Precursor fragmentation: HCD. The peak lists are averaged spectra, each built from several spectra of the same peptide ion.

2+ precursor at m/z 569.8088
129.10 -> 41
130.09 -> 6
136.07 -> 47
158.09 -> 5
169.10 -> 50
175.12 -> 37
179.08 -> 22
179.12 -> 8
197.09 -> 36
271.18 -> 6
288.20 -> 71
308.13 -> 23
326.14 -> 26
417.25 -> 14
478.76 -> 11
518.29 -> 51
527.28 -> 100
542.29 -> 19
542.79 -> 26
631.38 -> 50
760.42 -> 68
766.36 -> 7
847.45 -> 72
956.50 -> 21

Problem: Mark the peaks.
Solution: 175.12 = y1 +R, 288.20 = y2 +L, 417.25 = y3 +E, 518.29 = y4 +T, 631.38 = y5 +I, 760.42 = y6 +E, 847.45 = y7 +S, 158.09 = y1-17, 271.18 = y2-17, 136.07 = immonium Y

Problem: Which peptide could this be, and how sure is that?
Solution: YKSEITELR (confidence 99%)

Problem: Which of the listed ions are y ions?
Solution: y1, y2, y3, y4, y5, y6 and y7.